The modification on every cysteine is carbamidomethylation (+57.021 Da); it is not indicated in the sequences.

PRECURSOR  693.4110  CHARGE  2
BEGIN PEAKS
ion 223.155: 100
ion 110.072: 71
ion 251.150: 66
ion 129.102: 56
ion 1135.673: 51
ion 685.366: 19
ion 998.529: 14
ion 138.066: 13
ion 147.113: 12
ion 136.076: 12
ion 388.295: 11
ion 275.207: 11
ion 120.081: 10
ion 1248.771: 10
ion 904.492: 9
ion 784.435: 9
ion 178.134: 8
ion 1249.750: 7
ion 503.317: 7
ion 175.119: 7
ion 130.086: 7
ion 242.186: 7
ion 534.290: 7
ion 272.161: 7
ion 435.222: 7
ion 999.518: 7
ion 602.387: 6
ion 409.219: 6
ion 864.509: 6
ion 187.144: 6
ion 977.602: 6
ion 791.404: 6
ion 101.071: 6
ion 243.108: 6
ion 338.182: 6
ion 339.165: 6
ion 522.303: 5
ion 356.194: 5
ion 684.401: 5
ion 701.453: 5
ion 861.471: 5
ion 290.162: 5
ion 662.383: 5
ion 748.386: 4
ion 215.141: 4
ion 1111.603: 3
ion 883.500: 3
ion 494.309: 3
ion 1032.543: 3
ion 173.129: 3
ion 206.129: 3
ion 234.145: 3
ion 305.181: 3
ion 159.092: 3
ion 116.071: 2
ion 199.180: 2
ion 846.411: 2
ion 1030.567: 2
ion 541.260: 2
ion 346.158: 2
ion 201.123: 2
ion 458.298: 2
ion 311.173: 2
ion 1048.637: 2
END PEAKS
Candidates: {"HISALYVVDLKK": "almost certain"}
PTMs: none
Elemental formula: C65H108N16O17
Calculated monoisotopic mass: 1384.8078 Da
Mass error: -0.3 ppm
Backbone bonds with an ion: 10 of 11
Residues the ladder does not order: H1-I2
Assigned peaks:
110.072,imm H
129.102,y(1)-H2O
130.086,y(1)-NH3
136.076,imm Y
147.113,y(1)
173.129,int. IS-CO
201.123,int. IS
223.155,a(2)
242.186,int. LK
251.150,b(2)
272.161,int. ISA
275.207,y(2)
338.182,b(3)
388.295,y(3)
409.219,b(4)
435.222,int. SALY
494.309,a(5)
503.317,y(4)
522.303,b(5)
602.387,y(5)
684.401,precursor-H2O^2
685.366,b(6)
701.453,y(6)
784.435,b(7)
883.500,b(8)
977.602,y(8)
998.529,b(9)
1048.637,y(9)
1111.603,b(10)
1135.673,y(10)

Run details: The analysed material came from Homo sapiens. Recorded for this sample: run type: fraction series; strain: Hep3B; material: cells; health: hepatocellular carcinoma; method: Q Exactive, data-dependent LC-MS/MS; fraction: fraction 13. Precursors were fragmented using HCD.